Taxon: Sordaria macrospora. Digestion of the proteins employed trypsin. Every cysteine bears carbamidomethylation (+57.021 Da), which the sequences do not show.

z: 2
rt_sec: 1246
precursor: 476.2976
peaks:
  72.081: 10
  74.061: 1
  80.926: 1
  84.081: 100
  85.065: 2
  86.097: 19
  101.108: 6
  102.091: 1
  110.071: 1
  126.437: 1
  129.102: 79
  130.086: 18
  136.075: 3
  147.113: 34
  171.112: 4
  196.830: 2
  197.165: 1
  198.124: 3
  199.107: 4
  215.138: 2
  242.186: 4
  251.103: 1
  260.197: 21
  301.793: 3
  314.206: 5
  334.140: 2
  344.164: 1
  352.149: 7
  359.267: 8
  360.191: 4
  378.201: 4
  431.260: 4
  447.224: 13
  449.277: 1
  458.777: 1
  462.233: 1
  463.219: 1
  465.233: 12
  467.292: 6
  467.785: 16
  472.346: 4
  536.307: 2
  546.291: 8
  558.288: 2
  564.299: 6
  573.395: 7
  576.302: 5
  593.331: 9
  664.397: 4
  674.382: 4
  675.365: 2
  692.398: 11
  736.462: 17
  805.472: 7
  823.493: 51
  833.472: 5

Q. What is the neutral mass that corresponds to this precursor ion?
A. Subtract 1.00728 from the m/z and multiply the result by 2: 950.581 Da.

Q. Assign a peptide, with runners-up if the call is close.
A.
1. KSYTLVLK (99%)

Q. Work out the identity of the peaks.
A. immonium K-NH3 = 84.081, y1-H2O = 129.102, y7 = 823.493, y1 = 147.113, y2 = 260.197, immonium L/I = 86.097, y1-NH3 = 130.086, y6 = 736.462, p-NH3++ = 467.785, internal-SYTL = 465.233, b6 = 692.398, immonium V = 72.081, b5 = 593.331, y3 = 359.267, internal-SYT = 352.149, b7 = 805.472, y5 = 573.395, a1 = 101.108, p-H2O++ = 467.292, b5-NH3 = 576.302, internal-TLV = 314.206, b6-H2O = 674.382, y4 = 472.346, b2-NH3 = 199.107, internal-YTL = 378.201, y2-H2O = 242.186, internal-YTL-H2O = 360.191, immonium Y = 136.075, b2-H2O = 198.124, internal-TL = 215.138, internal-SYT-H2O = 334.140, b6-NH3 = 675.365, internal-SY = 251.103, immonium T = 74.061, b4-NH3 = 463.219, b4-H2O = 462.233